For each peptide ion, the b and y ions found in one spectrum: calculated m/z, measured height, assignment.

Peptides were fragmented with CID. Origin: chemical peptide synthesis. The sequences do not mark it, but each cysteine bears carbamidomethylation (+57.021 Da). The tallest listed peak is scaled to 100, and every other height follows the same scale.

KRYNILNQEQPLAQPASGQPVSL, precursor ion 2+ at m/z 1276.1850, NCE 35
415.255|9 "y4"
543.314|1 "y5"
562.310|2 "b4"
675.394|4 "b5"
687.367|3 "y7"
758.404|1 "y8"
788.478|11 "b6"
848.960|4 "b14^2"
855.457|79 "y9"
902.521|13 "b7"
933.005|3 "b16^2"
976.521|5 "b17^2"
983.516|11 "y10"
1005.032|5 "b18^2"
1030.579|10 "b8"
1054.553|8 "y11"
1069.061|66 "b19^2"
1117.587|6 "b20^2"
1159.622|47 "b9"
1167.637|48 "y12"
1210.638|24 "b22^2"
1212.138|7 "y22^2"
1264.690|16 "y13"
1287.680|56 "b10"
1384.733|3 "b11"
1392.748|4 "y14"
1497.817|23 "b12"
1521.791|1 "y15"
1568.854|47 "b13"
1649.849|2 "y16"
1696.913|100 "b14"
1763.892|3 "y17"
1793.966|2 "b15"
1865.003|9 "b16"
1952.035|2 "b17"

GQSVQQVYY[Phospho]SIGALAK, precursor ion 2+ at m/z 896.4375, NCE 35
331.234|9 "y3"
372.188|3 "b4"
402.271|5 "y4"
459.293|19 "y5"
500.246|4 "b5"
533.254|3 "y9^2"
572.377|8 "y6"
582.789|2 "y10^2"
628.305|6 "b6"
646.818|2 "y11^2"
659.409|21 "y7"
710.847|18 "y12^2"
727.373|16 "b7"
760.381|6 "y13^2"
803.897|11 "y14^2"
867.927|5 "y15^2"
902.438|14 "y8"
1065.502|100 "y9"
1133.466|7 "b9"
1164.570|58 "y10"
1220.498|5 "b10"
1292.629|18 "y11"
1333.582|6 "b11"
1390.604|4 "b12"
1420.687|6 "y12"
1461.641|9 "b13"
1519.756|4 "y13"
1574.725|7 "b14"
1606.788|4 "y14"
1645.762|3 "b15"

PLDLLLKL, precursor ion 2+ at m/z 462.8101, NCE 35
132.102|2 "y1"
211.144|23 "b2"
243.686|5 "y4^2"
260.197|25 "y2"
326.171|31 "b3"
373.281|15 "y3"
397.263|18 "b7^2"
439.255|24 "b4"
486.365|15 "y4"
552.339|38 "b5"
599.449|14 "y5"
665.423|81 "b6"
714.476|100 "y6"
793.518|23 "b7"
827.560|17 "y7"

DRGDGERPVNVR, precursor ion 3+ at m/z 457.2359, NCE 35
175.119|7 "y1"
272.135|2 "b2"
292.679|4 "y5^2"
388.230|5 "y3"
435.251|2 "y7^2"
442.204|4 "b8^2"
444.184|37 "b4"
463.762|100 "y8^2"
487.299|4 "y4"
491.739|7 "b9^2"
501.205|4 "b5"
521.275|4 "y9^2"
548.760|16 "b10^2"
549.786|18 "y10^2"
584.352|55 "y5"
598.294|18 "b11^2"
630.248|9 "b6"

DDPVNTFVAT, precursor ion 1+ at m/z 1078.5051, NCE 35
541.225|1 "b5"
642.273|3 "b6"
652.330|2 "y6"
789.341|26 "b7"
848.451|9 "y8"
888.410|100 "b8"
959.447|70 "b9"
963.478|1 "y9"

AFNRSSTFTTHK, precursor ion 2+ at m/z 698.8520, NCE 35
284.172|12 "y2"
385.219|8 "y3"
486.267|15 "y4"
489.257|12 "b4"
576.289|8 "b5"
589.799|15 "y10^2"
625.799|73 "b11^2"
633.336|12 "y5"
663.321|15 "b6"
734.383|8 "y6"
764.369|12 "b7"
821.415|4 "y7"
908.447|12 "y8"
911.437|35 "b8"
1012.485|35 "b9"
1113.532|100 "b10"
1250.591|31 "b11"

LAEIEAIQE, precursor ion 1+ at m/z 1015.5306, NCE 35
314.171|3 "b3"
427.255|6 "b4"
460.240|3 "y4"
556.298|9 "b5"
589.283|4 "y5"
627.335|56 "b6"
702.367|2 "y6"
740.419|100 "b7"
831.409|4 "y7"
868.477|42 "b8"

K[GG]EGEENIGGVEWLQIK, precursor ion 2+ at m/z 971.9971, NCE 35
372.188|10 "b2"
388.255|8 "y3"
429.209|6 "b3"
486.779|1 "y8^2"
501.340|15 "y4"
514.736|2 "b9^2"
558.252|26 "b4"
564.270|1 "b10^2"
687.419|31 "y5"
778.373|3 "b13^2"
786.407|3 "y14^2"
801.337|11 "b6"
816.461|25 "y6"
842.402|18 "b14^2"
898.944|11 "b15^2"
914.421|38 "b7"
915.530|100 "y7"
1028.464|4 "b9"
1029.573|61 "y9"
1127.533|12 "b10"
1142.657|10 "y10"
1256.700|16 "y11"
1385.742|7 "y12"
1442.655|3 "b12"
1514.785|1 "y13"
1555.739|4 "b13"
1571.806|8 "y14"
1683.797|2 "b14"

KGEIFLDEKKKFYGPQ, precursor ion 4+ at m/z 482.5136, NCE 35
147.076|6 "y1"
244.129|3 "y2"
288.163|4 "b5^2"
301.151|2 "y3"
315.166|3 "b3"
332.527|6 "y8^3"
344.705|2 "b6^2"
354.194|2 "b9^3"
370.192|4 "y6^2"
375.541|13 "y9^3"
413.884|2 "y10^3"
428.250|47 "b4"
434.240|4 "y7^2"
439.591|4 "b11^3"
451.578|16 "y11^3"
464.214|5 "y4"
498.287|6 "y8^2"
500.601|10 "y12^3"
538.296|3 "y13^3"
542.968|8 "b13^3"
561.975|30 "b14^3"
562.809|22 "y9^2"
575.319|40 "b5"
581.310|2 "y14^3"
594.326|51 "b15^3"
594.835|100 "b10^2"
600.317|46 "y15^3"
611.282|39 "y5"
620.322|62 "y10^2"
658.882|5 "b11^2"
676.864|80 "y11^2"
688.403|2 "b6"
750.398|13 "y12^2"
803.430|11 "b7"
806.940|3 "y13^2"
842.459|1 "b14^2"
932.472|2 "b8"

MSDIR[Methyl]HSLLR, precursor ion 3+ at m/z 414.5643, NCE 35
201.147|2 "y3^2"
219.080|3 "b2"
288.203|1 "y2"
309.157|1 "b5^2"
313.193|2 "y5^2"
334.107|4 "b3"
377.687|8 "b6^2"
398.251|13 "y6^2"
401.287|3 "y3"
454.793|37 "y7^2"
488.319|4 "y4"
512.307|35 "y8^2"
534.287|1 "b9^2"
555.823|100 "y9^2"
617.308|1 "b5"

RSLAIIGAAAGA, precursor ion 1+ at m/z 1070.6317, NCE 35
357.224|11 "b3"
417.209|3 "y6"
428.262|7 "b4"
530.293|10 "y7"
541.346|18 "b5"
643.377|2 "y8"
654.430|23 "b6"
711.451|28 "b7"
782.488|28 "b8"
853.525|40 "b9"
924.562|34 "b10"
981.584|100 "b11"

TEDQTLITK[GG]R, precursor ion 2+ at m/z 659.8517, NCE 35
231.098|8 "b2"
346.124|9 "b3"
372.740|1 "y5^2"
417.257|19 "y2"
423.264|1 "y6^2"
474.183|8 "b4"
487.293|3 "y7^2"
518.305|100 "y3"
544.807|33 "y8^2"
572.796|1 "b9^2"
575.231|10 "b5"
609.328|4 "y9^2"
631.389|85 "y4"
688.315|13 "b6"
744.473|52 "y5"
801.399|13 "b7"
845.520|40 "y6"
902.447|3 "b8"
973.579|11 "y7"
1088.606|16 "y8"
1144.584|5 "b9"

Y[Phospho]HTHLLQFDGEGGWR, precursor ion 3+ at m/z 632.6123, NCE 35
302.646|2 "y5^2"
310.105|2 "b4^2"
331.156|2 "y6^2"
361.198|3 "y2"
366.647|5 "b5^2"
381.096|5 "b2"
388.670|3 "y7^2"
418.220|6 "y3"
423.189|19 "b6^2"
462.204|8 "y8^2"
475.241|27 "y4"
482.144|2 "b3"
487.218|100 "b7^2"
526.233|13 "y9^2"
560.752|34 "b8^2"
582.775|10 "y10^2"
604.284|26 "y5"
618.266|65 "b9^2"
619.202|22 "b4"
639.317|1 "y11^2"
646.777|4 "b10^2"
661.305|38 "y6"
707.847|3 "y12^2"
711.298|24 "b11^2"
732.286|15 "b5"
739.809|8 "b12^2"
758.371|11 "y13^2"
768.319|5 "b13^2"
776.332|39 "y7"
826.900|5 "y14^2"
845.371|25 "b6"
861.359|3 "b14^2"
923.401|38 "y8"
973.429|10 "b7"
1051.459|11 "y9"
1120.498|2 "b8"
1164.543|1 "y10"

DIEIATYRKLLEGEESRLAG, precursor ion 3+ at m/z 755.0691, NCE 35
229.118|5 "b2"
358.161|15 "b3"
416.262|2 "y4"
471.245|6 "b4"
503.294|12 "y5"
530.767|1 "y10^2"
542.282|3 "b5"
602.340|7 "b10^2"
632.336|9 "y6"
643.330|2 "b6"
651.357|4 "y12^2"
658.882|7 "b11^2"
723.404|9 "b12^2"
729.407|17 "y13^2"
761.379|3 "y7"
810.939|15 "y14^2"
816.436|2 "b14^2"
818.400|29 "y8"
861.463|23 "y15^2"
880.957|4 "b15^2"
896.981|100 "y16^2"
924.473|2 "b16^2"
947.443|19 "y9"
953.523|47 "y17^2"
962.494|5 "b8"
1018.045|61 "y18^2"
1059.066|2 "b18^2"
1060.527|14 "y10"
1074.587|2 "y19^2"
1090.589|4 "b9"
1173.611|3 "y11"